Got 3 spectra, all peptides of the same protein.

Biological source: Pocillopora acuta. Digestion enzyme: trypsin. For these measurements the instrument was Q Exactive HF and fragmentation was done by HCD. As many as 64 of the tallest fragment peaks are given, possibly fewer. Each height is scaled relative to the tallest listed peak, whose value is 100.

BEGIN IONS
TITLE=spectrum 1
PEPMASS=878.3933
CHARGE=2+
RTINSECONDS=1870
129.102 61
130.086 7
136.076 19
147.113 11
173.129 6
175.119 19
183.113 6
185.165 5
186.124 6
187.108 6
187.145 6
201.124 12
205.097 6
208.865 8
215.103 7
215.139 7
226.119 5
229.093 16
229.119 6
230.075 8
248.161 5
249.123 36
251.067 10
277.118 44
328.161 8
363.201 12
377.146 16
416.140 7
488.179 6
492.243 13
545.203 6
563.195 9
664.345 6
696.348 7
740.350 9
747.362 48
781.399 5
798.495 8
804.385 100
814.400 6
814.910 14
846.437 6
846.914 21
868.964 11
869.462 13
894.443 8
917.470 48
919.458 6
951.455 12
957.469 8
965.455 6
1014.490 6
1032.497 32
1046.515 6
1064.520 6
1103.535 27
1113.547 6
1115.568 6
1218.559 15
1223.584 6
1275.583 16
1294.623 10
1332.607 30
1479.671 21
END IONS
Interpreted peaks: y1 +R at 175.119; y3 +ST at 363.201; y4 +E at 492.243; y7 +PSA at 747.362; y8 +G at 804.385; y9 +L at 917.470; y10 +D at 1032.497; y11 +A at 1103.535; y12 +D at 1218.559; y13 +G at 1275.583; y14 +G at 1332.607; y15 +F at 1479.671; b2 +FE at 277.118; y10-H2O at 1014.490; a2 at 249.123; internal-DL-CO at 201.124; internal-FG at 205.097; internal-DL at 229.119; internal-GGD at 230.075; internal-FGGD at 377.146
Candidate sequences:
- FEFGGDADLGPSAESTR	0.99

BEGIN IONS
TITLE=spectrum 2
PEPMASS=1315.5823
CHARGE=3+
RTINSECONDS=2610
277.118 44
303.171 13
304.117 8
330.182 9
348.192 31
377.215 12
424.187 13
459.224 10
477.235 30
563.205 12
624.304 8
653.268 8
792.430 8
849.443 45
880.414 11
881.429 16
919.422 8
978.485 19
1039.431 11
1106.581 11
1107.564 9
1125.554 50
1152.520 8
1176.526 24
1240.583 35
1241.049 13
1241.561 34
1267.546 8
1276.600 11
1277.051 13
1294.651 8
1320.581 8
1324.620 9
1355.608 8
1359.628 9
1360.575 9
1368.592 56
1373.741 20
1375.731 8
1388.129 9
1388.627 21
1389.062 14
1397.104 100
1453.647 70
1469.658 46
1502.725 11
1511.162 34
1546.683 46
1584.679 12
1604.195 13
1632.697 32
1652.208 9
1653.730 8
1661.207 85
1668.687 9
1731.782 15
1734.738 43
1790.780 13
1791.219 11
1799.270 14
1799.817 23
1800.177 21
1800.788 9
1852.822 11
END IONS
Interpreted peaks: y3 +TTR at 377.215; y8 at 792.430; y9 +G at 849.443; y10 +E at 978.485; y11 +F at 1125.554; y12 +D at 1240.583; y13 +D at 1355.608; y14 +N at 1469.658; y15 +D at 1584.679; y21²⁺ at 1176.526; y22²⁺ +E at 1241.049; y25²⁺ +PSA at 1368.592; y26²⁺ +G at 1397.104; y27²⁺ +L at 1453.647; y28²⁺ +D at 1511.162; y29²⁺ +A at 1546.683; y30²⁺ +D at 1604.195; y31²⁺ +G at 1632.697; y32²⁺ +G at 1661.207; y33²⁺ +F at 1734.738; y34²⁺ +E at 1799.270; b3 +SLF at 348.192; b4 +E at 477.235; b5 +F at 624.304; b10 at 1039.431; b11 +L at 1152.520; y11-H2O at 1107.564; y23-H2O²⁺ at 1267.546; y26-H2O²⁺ at 1388.129; y26-NH3²⁺ at 1388.627; y32-H2O²⁺ at 1652.208; y34-NH3²⁺ at 1790.780; b3-H2O at 330.182; b4-H2O at 459.224; internal-FE at 277.118; internal-FEF at 424.187; y22²⁺ isotope at 1241.561
Candidate sequences:
- SLFEFGGDADLGPSAESTRFEFDNDDFEGGGTTVTTR	0.99

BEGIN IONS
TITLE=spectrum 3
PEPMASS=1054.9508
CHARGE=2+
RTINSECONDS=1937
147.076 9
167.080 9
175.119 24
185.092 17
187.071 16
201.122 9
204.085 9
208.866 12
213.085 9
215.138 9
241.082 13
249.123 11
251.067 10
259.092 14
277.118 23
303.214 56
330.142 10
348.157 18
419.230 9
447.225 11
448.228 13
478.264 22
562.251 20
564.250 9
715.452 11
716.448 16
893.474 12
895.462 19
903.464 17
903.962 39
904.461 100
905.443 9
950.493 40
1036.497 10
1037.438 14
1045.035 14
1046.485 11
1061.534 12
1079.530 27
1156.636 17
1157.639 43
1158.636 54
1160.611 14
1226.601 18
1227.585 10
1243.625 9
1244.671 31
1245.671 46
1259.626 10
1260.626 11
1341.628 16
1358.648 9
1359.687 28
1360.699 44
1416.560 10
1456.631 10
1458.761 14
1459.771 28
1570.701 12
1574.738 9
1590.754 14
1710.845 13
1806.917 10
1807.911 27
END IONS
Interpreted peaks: y4 at 478.264; y9 at 893.474; y10 +G at 950.493; y11 +E at 1079.530; y12 +F at 1226.601; y13 +D at 1341.628; y14 +D at 1456.631; y15 +N at 1570.701; b2 +FE at 277.118; y11-H2O at 1061.534; a2 at 249.123
Candidate sequences:
- FEFDNDDFEGGGTTVTTRT	0.99

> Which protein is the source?
Uncharacterized protein (pdam_00001018, A0A3M6T619, Pocillopora damicornis).